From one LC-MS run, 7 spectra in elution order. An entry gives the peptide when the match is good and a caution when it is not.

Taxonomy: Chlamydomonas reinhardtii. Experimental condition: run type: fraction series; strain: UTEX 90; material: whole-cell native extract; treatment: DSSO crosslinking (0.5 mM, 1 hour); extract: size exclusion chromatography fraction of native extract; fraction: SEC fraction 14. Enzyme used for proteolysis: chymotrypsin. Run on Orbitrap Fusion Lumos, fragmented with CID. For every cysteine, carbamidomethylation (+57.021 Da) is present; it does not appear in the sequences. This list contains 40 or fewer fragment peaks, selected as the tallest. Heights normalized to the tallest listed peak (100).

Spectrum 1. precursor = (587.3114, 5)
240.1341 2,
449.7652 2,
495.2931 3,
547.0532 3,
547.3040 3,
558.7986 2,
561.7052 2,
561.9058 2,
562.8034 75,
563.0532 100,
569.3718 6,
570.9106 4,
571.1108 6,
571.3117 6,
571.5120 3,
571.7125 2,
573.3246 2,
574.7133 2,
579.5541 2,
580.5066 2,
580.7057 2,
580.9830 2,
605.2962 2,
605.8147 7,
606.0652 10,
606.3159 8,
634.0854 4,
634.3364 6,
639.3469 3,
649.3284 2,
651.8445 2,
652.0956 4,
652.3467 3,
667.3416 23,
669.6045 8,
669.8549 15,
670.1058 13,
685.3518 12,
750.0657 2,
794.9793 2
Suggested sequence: EKAALGDPNM(+15.99)RSLQKGDVIQLERKGY (uncertain)
What each peak is:
652.3467  y5
639.3469  y11^2
750.0657  y19^3
685.3518  b7
634.3364  y5-H2O
240.1341  b2-H2O
495.2931  b5-H2O
667.3416  b7-H2O

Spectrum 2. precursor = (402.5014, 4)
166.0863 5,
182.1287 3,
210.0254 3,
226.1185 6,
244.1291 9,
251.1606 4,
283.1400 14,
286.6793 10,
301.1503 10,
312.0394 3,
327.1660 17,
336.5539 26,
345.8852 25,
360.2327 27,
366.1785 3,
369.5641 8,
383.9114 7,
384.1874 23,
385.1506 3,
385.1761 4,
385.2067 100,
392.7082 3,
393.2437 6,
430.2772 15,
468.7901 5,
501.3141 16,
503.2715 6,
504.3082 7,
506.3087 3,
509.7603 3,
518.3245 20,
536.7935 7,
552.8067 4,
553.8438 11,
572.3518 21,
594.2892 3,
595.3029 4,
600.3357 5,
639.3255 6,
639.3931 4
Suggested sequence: RLARPKDVVAAARAL (probable)
Intensity explained: 53%
What each peak is:
430.2772  y4
501.3141  y5 +A
251.1606  y5^2
572.3518  y6 +A
286.6793  y6^2
468.7901  b8^2
518.3245  b9^2 +V
345.8852  b9^3
553.8438  b10^2 +A
369.5641  b10^3
393.2437  b11^3 +A
385.2067  internal DVVA

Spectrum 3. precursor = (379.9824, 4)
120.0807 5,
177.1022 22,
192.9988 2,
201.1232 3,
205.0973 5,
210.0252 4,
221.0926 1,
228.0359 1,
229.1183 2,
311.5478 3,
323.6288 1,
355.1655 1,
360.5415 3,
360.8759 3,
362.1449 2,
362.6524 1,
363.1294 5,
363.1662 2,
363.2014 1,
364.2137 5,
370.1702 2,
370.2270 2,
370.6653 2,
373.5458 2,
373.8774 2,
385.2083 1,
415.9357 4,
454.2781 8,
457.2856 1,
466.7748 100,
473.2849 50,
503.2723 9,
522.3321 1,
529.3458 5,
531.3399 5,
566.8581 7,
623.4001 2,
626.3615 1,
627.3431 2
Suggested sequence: VGDIAEVKAIKKVF (probable)
Intensity explained: 31%
What each peak is:
311.5478  y8^3
531.3399  y9^2 +E
566.8581  y10^2 +A
623.4001  y11^2 +I
415.9357  y11^3
454.2781  y12^3 +D
473.2849  y13^3 +G
385.2083  b4
522.3321  y9-H2O^2
120.0807  immonium F

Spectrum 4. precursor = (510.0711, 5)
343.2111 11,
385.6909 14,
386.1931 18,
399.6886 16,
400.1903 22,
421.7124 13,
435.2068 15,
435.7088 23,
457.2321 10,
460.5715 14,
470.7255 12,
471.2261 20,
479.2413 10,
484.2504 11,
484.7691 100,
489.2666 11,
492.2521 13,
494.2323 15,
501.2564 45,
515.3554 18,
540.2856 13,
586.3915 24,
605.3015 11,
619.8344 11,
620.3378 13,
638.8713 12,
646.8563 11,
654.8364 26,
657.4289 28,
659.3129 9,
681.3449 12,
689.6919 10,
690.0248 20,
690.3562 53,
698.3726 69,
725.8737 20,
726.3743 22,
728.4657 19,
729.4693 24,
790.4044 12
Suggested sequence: RHSVDELRDTVAAQPADLHIRF (probable)
Intensity explained: 43%
What each peak is:
343.2111  y5^2
484.7691  y8^2 +PAD
619.8344  y11^2 +AAQ
689.6919  y18^3
605.3015  b10^2
654.8364  b11^2 +V
690.3562  b12^2 +A
460.5715  b12^3
725.8737  b13^2 +A
484.2504  b13^3
540.2856  y9-NH3^2
681.3449  b12-H2O^2
457.2321  internal VDEL
620.3378  y11^2 iso1
690.0248  y18^3 iso1
726.3743  b13^2 iso1

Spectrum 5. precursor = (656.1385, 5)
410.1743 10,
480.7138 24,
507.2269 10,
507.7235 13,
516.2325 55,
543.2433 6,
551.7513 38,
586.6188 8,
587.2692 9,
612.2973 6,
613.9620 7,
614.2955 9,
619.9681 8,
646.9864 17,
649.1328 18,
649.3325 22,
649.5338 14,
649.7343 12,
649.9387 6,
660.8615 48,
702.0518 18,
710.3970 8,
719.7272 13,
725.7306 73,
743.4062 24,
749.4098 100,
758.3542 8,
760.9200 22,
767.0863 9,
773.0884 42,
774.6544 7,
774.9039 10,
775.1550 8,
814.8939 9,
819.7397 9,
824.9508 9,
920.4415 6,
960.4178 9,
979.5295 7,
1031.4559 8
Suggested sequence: GFVHFEDQAAADRAIQTVNQKEIEGKIVY (probable)
Intensity explained: 71%
What each peak is:
660.8615  y11^2
710.3970  y12^2 +V
760.9200  y13^2 +T
824.9508  y14^2 +Q
702.0518  y18^3
725.7306  y19^3 +A
749.4098  y20^3 +A
773.0884  y21^3 +A
960.4178  b8
480.7138  b8^2
1031.4559  b9 +A
516.2325  b9^2
551.7513  b10^2 +A
587.2692  b11^2 +A
758.3542  b14^2 +DRA
814.8939  b15^2 +I
619.9681  b17^3 +QT
507.2269  b9-H2O^2
507.7235  b9-NH3^2
543.2433  b10-NH3^2
920.4415  b17-H2O^2

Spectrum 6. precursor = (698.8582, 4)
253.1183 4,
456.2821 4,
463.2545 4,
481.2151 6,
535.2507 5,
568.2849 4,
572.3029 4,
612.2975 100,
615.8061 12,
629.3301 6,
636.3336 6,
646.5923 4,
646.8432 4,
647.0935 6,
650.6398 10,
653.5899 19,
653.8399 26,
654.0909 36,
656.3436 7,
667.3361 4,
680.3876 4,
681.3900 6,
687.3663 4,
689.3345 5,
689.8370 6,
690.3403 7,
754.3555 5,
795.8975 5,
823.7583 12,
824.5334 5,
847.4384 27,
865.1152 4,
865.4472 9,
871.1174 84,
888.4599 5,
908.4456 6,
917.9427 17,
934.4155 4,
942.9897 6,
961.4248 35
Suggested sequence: DSEKVLKDLQEKWDAVDNKGAVAAY (probable)
Intensity explained: 29%
What each peak is:
253.1183  y2 +AY
908.4456  y9
690.3403  y13^2
942.9897  b16^2
667.3361  b17^3 +D
823.7583  b22^3
847.4384  b23^3 +A
871.1174  b24^3 +A
456.2821  internal VLKD

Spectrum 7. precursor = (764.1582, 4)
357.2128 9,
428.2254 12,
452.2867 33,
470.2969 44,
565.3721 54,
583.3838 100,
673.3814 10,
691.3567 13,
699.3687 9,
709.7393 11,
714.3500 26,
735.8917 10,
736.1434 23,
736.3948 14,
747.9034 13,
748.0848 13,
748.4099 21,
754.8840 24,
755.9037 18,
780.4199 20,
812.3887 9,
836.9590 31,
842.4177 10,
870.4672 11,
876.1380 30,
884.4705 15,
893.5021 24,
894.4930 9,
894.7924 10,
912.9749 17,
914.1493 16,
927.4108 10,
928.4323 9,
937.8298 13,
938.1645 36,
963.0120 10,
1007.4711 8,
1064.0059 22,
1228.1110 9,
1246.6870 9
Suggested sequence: GGKANPTADDVNKILSSVGVEAEAEKVNKL (probable)
Intensity explained: 40%
What each peak is:
780.4199  y15^2
836.9590  y16^2 +L
893.5021  y17^2 +I
709.7393  y20^3 +VNK
748.0848  y21^3 +D
876.1380  y25^3
914.1493  y26^3 +N
937.8298  y27^3 +A
428.2254  b5
812.3887  b9
927.4108  b10 +D
691.3567  b14^2
747.9034  b15^2 +L
884.4705  b18^2 +SSV
912.9749  b19^2 +G
357.2128  y3-NH3
748.4099  b15^2 iso1
938.1645  y27^3 iso1